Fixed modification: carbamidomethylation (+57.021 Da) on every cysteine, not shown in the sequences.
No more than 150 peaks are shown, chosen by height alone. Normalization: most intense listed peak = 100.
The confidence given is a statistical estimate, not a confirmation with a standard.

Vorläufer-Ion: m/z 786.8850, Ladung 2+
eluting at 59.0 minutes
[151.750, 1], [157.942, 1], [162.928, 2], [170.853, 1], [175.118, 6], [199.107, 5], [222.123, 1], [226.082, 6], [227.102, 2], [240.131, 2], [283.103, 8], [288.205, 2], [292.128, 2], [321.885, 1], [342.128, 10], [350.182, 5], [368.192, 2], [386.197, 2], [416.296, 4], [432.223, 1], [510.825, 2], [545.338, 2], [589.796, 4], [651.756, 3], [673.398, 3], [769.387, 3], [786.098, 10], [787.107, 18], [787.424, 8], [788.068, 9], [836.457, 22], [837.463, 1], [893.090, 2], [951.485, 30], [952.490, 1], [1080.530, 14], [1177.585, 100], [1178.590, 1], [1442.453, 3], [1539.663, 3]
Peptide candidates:
#1 (pyro)-QNGLPEDYQEKLR [almost certain]
Elemental formula: C68H105N19O24 | Backbone bonds with an ion: 11 of 12 | Observed mass: 1571.755 Da | Residues whose order the peaks leave open: Q1-N2
Labelled peaks: y1 (175.118) | int(PE-CO) (199.107) | b2 (226.082) | int(PE) (227.102) | b3 (283.103) | y2 (288.205) | int(YQ) (292.128) | int(PED) (342.128) | y3 (416.296) | y4 (545.338) | y5 (673.398) | y6 (836.457) | y6+i (837.463) | y7 (951.485) | y7+i (952.490) | y8 (1080.530) | y9 (1177.585) | y9+i (1178.590)

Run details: Conditions of this sample: organism: Carassius carassius. Protein digestion was performed with trypsin. What were the spectra measured on? Q Exactive.